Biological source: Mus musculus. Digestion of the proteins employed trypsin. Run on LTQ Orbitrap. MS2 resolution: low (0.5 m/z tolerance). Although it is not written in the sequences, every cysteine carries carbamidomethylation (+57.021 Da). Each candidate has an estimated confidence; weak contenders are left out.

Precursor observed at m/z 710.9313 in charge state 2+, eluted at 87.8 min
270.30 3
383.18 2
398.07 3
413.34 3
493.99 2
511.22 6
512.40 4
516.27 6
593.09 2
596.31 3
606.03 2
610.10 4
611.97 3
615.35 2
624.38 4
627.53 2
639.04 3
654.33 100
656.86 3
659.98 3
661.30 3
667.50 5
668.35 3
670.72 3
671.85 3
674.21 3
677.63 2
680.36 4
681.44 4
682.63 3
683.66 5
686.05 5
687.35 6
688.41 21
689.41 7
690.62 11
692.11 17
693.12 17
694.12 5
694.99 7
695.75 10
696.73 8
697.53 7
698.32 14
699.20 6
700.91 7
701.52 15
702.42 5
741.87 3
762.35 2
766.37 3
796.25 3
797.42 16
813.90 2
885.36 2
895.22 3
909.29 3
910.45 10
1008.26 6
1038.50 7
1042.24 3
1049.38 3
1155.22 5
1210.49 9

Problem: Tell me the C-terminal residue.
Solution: Lysine [K].

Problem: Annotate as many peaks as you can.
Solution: 698.32: y6, 797.42: y7 +V, 910.45: y8 +I, 1038.50: y9 +Q, 1210.49: y11 +GD, 654.33: y12++ +P, 383.18: b4, 909.29: b9, 680.36: y6-H2O, 493.99: b5-NH3, 701.52: parent-H2O++, 699.20: y6 isotope

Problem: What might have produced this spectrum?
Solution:
#1 IPGDQIVSVVFIK[Label:13C(6)]: firm, 99%

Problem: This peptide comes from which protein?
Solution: Basement membrane-specific heparan sulfate proteoglycan core protein (Hspg2, Q05793), residues 126 to 138.

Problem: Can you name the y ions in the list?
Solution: y6, y7, y8, y9, y11 and y12.

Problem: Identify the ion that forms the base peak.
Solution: At m/z 654.33: y12++, corresponding to the last 12 residues (PGDQIVSVVFIK), charge 2+.